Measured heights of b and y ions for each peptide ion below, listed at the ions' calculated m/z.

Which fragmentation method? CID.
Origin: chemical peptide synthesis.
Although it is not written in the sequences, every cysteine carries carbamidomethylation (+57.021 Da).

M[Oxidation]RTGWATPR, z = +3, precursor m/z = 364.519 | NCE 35
820.377 <1> b7,
788.405 <1> y7,
719.329 <5> b6,
687.357 <1> y6,
648.292 <20> b5,
630.336 <1> y5,
472.757 <4> y8^2,
462.213 <18> b4,
459.219 <1> b8^2,
444.257 <60> y4,
410.692 <26> b7^2,
405.191 <4> b3,
394.706 <2> y7^2,
373.219 <58> y3,
360.168 <1> b6^2,
324.650 <100> b5^2,
315.672 <16> y5^2,
304.144 <4> b2,
272.172 <38> y2,
231.610 <2> b4^2,
222.632 <16> y4^2,
203.099 <1> b3^2,
187.113 <13> y3^2,
175.119 <5> y1,
152.576 <1> b2^2,
136.589 <1> y2^2

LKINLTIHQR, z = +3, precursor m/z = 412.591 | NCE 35
994.579 <1> y8,
933.588 <1> b8,
881.495 <1> y7,
796.529 <2> b7,
767.452 <2> y6,
683.445 <3> b6,
654.368 <5> y5,
582.397 <2> b5,
561.841 <17> y9^2,
553.320 <9> y4,
531.327 <1> b9^2,
497.793 <100> y8^2,
469.313 <1> b4,
467.298 <2> b8^2,
441.251 <13> y7^2,
440.236 <12> y3,
398.768 <3> b7^2,
384.230 <8> y6^2,
355.270 <3> b3,
342.226 <2> b6^2,
327.688 <3> y5^2,
303.178 <5> y2,
291.702 <1> b5^2,
277.164 <3> y4^2,
242.186 <10> b2,
235.160 <1> b4^2,
220.622 <6> y3^2,
178.139 <1> b3^2,
175.119 <2> y1,
152.092 <1> y2^2

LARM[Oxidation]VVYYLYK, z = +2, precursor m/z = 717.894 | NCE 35
1321.697 <1> y10,
1288.676 <4> b10,
1250.660 <1> y9,
1125.613 <8> b9,
1094.559 <1> y8,
1012.528 <4> b8,
947.524 <1> y7,
849.465 <3> b7,
848.455 <1> y6,
749.387 <2> y5,
686.402 <100> b6,
661.352 <1> y10^2,
644.842 <1> b10^2,
625.834 <1> y9^2,
587.333 <2> b5,
586.324 <4> y4,
563.310 <1> b9^2,
506.768 <2> b8^2,
488.265 <1> b4,
474.265 <1> y7^2,
425.236 <1> b7^2,
423.260 <2> y3,
375.197 <1> y5^2,
341.230 <1> b3,
310.176 <3> y2,
294.170 <1> b5^2

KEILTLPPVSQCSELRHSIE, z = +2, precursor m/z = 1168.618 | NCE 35
1966.006 <1> y17,
1852.922 <5> y16,
1852.000 <1> b16,
1751.875 <6> y15,
1695.899 <1> b15,
1638.790 <100> y14,
1582.815 <1> b14,
1541.738 <6> y13,
1453.772 <1> b13,
1444.685 <1> y12,
1366.740 <1> b12,
1345.616 <5> y11,
1258.584 <1> y10,
1206.709 <1> b11,
1130.526 <2> y9,
1104.570 <19> y19^2,
1095.091 <18> b19^2,
1078.651 <1> b10,
1040.049 <8> y18^2,
1038.549 <5> b18^2,
995.033 <6> b17^2,
991.619 <2> b9,
983.507 <9> y17^2,
970.495 <1> y8,
926.965 <1> y16^2,
926.503 <1> b16^2,
892.550 <4> b8,
883.463 <2> y7,
876.441 <1> y15^2,
848.453 <1> b15^2,
819.899 <10> y14^2,
795.497 <3> b7,
791.911 <1> b14^2,
771.372 <1> y13^2,
754.421 <5> y6,
727.390 <2> b13^2,
698.445 <23> b6,
673.312 <1> y11^2,
641.337 <3> y5,
603.858 <1> b11^2,
585.361 <3> b5,
485.235 <2> y4,
484.313 <3> b4,
371.229 <1> b3

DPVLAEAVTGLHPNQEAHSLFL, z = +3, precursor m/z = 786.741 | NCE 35
1742.871 <1> b17,
1671.834 <1> b16,
1563.791 <1> y14,
1462.744 <1> y13,
1405.722 <1> y12,
1292.638 <1> y11,
1203.637 <1> b12,
1155.579 <4> y10,
1122.095 <1> y21^2,
1114.061 <6> b21^2,
1073.568 <9> y20^2,
1066.578 <6> b11,
1058.526 <1> y9,
1040.526 <4> b20^2,
1024.034 <59> y19^2,
983.984 <2> b19^2,
967.492 <100> y18^2,
953.494 <1> b10,
944.484 <6> y8,
940.469 <2> b18^2,
931.973 <48> y17^2,
896.472 <11> b9,
867.452 <33> y16^2,
836.420 <1> b16^2,
831.934 <29> y15^2,
816.425 <1> y7,
795.425 <4> b8,
782.399 <1> y14^2,
771.899 <2> b15^2,
731.875 <33> y13^2,
707.870 <1> b14^2,
703.365 <4> y12^2,
696.356 <12> b7,
687.382 <2> y6,
646.823 <10> y11^2,
625.319 <9> b6,
616.345 <1> y5,
602.322 <1> b12^2,
578.293 <2> y10^2,
496.277 <11> b5,
479.286 <1> y4,
425.239 <13> b4,
392.254 <1> y3,
344.195 <1> y6^2,
312.155 <11> b3,
308.676 <1> y5^2,
279.170 <1> y2